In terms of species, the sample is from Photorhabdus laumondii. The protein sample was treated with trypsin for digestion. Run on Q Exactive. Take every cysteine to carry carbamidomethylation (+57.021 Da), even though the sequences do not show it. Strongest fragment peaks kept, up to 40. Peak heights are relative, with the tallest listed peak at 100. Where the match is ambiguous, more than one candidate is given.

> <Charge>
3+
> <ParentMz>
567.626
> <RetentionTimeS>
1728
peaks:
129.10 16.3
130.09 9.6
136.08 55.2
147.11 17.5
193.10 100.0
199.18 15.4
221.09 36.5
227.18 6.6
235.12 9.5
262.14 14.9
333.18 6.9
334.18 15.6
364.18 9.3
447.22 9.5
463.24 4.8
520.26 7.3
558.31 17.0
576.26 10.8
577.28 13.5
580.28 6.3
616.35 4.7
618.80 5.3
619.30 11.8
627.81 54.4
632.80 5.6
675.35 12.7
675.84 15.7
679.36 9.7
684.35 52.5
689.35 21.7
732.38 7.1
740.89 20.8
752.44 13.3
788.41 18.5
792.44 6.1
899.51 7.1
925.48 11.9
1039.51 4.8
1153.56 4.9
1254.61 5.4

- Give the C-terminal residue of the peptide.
  K (lysine).

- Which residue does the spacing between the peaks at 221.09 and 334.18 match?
  The two peaks differ by 113.09; this matches leucine or isoleucine (L/I), residue mass 113.08.

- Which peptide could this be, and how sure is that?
  GYILTNNHVIENADK (confident, 99%)

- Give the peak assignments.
  129.10 [y1-H2O], 130.09 [y1-NH3], 136.08 [imm Y], 147.11 [y1], 193.10 [a2], 199.18 [int. IL-CO], 221.09 [b2], 227.18 [int. IL], 262.14 [y2], 333.18 [y3], 334.18 [b3], 447.22 [y4], 463.24 [y8^2], 520.26 [y9^2], 576.26 [y5], 577.28 [y10^2], 675.35 [y12-H2O^2], 675.84 [b12-H2O^2], 684.35 [y12^2], 689.35 [y6], 732.38 [y13-NH3^2], 740.89 [y13^2], 788.41 [y7], 925.48 [y8], 1039.51 [y9], 1153.56 [y10]

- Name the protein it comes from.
  peptidase Do (GPY51_09035, A0A6L9JHY0), residues 105 to 119.

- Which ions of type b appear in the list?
  b2 and b3.

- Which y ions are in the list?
  y1, y2, y3, y4, y5, y6, y7, y8, y9, y10, y12 and y13.